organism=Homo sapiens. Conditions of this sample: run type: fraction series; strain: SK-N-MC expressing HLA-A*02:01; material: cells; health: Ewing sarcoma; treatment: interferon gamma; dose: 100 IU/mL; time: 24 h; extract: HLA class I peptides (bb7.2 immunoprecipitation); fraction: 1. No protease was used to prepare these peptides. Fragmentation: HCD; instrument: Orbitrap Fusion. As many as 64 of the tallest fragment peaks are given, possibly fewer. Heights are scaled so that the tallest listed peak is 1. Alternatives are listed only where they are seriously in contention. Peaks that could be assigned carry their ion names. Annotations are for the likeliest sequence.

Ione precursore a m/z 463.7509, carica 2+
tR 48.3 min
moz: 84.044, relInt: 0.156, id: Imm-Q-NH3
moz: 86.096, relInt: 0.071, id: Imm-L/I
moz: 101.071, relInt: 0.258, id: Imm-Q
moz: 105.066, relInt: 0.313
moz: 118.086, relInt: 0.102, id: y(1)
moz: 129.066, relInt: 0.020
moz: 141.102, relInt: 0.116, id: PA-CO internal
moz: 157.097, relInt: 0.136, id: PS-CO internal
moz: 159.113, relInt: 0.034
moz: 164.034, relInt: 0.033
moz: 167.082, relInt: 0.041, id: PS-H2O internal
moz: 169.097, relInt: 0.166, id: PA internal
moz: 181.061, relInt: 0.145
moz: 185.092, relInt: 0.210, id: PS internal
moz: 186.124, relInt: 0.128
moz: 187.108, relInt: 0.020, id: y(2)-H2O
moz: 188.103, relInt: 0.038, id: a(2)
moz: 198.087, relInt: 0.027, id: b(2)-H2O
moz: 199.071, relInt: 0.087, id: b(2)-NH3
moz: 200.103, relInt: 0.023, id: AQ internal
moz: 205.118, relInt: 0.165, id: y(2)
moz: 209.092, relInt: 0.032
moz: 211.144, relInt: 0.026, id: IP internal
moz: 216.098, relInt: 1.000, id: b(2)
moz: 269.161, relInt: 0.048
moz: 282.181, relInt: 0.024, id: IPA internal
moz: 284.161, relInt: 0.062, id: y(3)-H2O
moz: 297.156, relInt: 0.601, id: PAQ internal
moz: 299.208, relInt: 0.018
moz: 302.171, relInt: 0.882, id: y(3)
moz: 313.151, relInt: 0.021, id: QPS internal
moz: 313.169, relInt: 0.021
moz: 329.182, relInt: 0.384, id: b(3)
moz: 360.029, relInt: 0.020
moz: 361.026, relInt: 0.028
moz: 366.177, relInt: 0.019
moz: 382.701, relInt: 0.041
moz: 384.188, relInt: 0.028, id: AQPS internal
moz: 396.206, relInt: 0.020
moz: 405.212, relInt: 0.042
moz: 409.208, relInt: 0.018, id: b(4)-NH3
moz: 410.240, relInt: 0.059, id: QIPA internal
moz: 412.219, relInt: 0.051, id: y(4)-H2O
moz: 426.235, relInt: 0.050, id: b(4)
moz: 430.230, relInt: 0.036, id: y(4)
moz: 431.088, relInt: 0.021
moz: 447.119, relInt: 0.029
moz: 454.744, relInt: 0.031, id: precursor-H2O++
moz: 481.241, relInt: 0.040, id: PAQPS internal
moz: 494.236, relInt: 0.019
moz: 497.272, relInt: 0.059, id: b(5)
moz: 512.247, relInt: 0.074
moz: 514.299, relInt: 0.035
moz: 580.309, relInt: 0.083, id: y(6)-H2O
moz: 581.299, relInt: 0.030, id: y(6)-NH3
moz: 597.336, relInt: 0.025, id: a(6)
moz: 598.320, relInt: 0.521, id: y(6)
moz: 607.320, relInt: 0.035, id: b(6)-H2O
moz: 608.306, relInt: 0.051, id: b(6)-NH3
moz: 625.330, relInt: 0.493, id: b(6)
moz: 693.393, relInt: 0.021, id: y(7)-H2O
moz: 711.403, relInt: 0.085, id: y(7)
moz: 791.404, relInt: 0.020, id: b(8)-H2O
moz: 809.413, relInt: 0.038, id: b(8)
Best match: SQIPAQPSV [firm, 99%]
Mods: none
Monoisotopic mass: 925.4869 Da
Intensity explained: 85%
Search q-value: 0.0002
Protein: Protein PRRC2C (PRRC2C, Q9Y520)
Position in protein: 377-385
Organism: Homo sapiens
Observed mass: 925.487 Da
Order taken from the database: S1-Q2